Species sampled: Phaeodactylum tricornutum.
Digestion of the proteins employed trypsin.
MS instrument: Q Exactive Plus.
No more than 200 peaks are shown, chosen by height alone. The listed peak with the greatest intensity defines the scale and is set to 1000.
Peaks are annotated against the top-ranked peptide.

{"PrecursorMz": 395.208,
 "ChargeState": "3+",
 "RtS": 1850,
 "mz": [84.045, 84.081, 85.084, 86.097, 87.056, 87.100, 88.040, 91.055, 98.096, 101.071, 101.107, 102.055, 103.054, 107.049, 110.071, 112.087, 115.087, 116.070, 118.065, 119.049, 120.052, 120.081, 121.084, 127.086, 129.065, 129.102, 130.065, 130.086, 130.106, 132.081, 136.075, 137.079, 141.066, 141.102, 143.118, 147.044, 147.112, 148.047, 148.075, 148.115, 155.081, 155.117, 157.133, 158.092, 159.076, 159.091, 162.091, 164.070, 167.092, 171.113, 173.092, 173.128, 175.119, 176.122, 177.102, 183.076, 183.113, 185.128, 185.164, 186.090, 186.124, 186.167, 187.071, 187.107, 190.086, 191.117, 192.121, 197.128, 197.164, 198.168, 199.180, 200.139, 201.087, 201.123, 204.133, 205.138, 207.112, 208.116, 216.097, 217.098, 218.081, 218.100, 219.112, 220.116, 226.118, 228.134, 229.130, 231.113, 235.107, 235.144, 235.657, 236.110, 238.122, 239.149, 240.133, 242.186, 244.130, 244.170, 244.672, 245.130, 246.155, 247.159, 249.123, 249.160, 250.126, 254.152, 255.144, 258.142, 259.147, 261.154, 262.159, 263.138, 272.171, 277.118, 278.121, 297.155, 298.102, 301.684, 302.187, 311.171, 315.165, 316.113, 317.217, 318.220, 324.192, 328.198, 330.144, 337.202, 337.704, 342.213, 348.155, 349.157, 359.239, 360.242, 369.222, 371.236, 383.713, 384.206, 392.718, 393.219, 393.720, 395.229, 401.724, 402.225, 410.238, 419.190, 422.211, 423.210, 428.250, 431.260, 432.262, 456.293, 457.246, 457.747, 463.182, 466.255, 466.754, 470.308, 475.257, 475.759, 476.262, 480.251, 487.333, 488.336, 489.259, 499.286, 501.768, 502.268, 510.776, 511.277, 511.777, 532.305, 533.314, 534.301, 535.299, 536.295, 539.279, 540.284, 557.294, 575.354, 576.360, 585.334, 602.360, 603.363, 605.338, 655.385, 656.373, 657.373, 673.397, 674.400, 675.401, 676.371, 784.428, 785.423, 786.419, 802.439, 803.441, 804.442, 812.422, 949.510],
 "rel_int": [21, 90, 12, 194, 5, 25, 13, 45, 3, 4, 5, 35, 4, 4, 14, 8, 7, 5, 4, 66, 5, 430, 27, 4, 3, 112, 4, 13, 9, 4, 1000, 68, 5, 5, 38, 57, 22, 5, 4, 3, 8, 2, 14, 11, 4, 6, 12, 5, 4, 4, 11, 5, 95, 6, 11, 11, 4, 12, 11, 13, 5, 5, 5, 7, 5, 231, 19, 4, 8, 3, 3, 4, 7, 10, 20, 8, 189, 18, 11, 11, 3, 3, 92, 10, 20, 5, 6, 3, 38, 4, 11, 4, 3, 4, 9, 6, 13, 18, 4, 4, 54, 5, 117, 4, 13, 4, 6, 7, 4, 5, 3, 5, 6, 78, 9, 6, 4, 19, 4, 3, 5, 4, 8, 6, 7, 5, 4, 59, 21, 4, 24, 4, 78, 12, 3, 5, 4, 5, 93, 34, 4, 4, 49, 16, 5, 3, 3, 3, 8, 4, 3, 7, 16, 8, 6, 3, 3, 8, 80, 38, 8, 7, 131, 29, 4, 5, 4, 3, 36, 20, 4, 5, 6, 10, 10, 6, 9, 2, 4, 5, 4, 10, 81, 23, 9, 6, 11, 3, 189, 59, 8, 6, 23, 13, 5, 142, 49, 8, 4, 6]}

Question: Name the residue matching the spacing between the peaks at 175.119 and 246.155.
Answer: The spacing comes out at 71.036. That corresponds to alanine (A), residue mass 71.037.

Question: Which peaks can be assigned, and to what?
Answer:
immonium E-H2O 84.05
immonium K-NH3 84.08
immonium K-NH3 iso1 85.08
immonium L/I 86.10
immonium L/I iso1 87.10
immonium D 88.04
immonium K 101.11
immonium E 102.06
immonium R-NH3 112.09
immonium F 120.08
immonium F iso1 121.08
immonium Y 136.08
immonium Y iso1 137.08
int LA-CO 157.13
y1-NH3 158.09
int AD-CO 159.08
int EA-CO 173.09
y1 175.12
y1 iso1 176.12
int EA-H2O 183.08
int LA 185.13
int AD 187.07
int AF-CO 191.12
int AF-CO iso1 192.12
int EA 201.09
a2 207.11
a2 iso1 208.12
b2-H2O 217.10
b2-H2O iso1 218.10
int AF 219.11
int AF iso1 220.12
y2-NH3 229.13
b2 235.11
y4-NH3++ 235.66
b2 iso1 236.11
int KL 242.19
int DK 244.13
y4++ 244.17
y4++ iso1 244.67
int DK iso1 245.13
y2 246.16
y2 iso1 247.16
int FE-CO 249.12
int FE-CO iso1 250.13
int FE 277.12
int FE iso1 278.12
int EAD-H2O 298.10
y5++ 301.68
y5++ iso1 302.19
int ADK 315.17
int EAD 316.11
y6-H2O++ 328.20
int AFE-H2O 330.14
y6++ 337.20
y6++ iso1 337.70
y3-NH3 342.21
int AFE 348.16
int AFE iso1 349.16
y3 359.24
y3 iso1 360.24
y7-H2O++ 392.72
y7-H2O++ iso1 393.22
y7-H2O++ iso2 393.72
y7++ 401.72
y7++ iso1 402.23
int AFEA 419.19
int ADKL 428.25
int FEAD 463.18
y8-H2O++ 466.26
y8-H2O++ iso1 466.75
y4-NH3 470.31
y8++ 475.26
y8++ iso1 475.76
y8++ iso2 476.26
y4 487.33
y4 iso1 488.34
y9-H2O++ 501.77
y9-H2O++ iso1 502.27
y9++ 510.78
y9++ iso1 511.28
y9++ iso2 511.78
y5-NH3 585.33
y5 602.36
y5 iso1 603.36
y6-H2O 655.39
y6-NH3 656.37
y6-NH3 iso1 657.37
y6 673.40
y6 iso1 674.40
y6 iso2 675.40
y7-H2O 784.43
y7 802.44
y7 iso1 803.44
y7 iso2 804.44
y8 949.51

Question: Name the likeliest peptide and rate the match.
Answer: YAFEADKLAR
Confidence in the match: 99%

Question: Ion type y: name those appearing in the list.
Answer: y1, y2, y3, y4, y5, y6, y7, y8 and y9.

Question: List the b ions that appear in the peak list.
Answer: b2.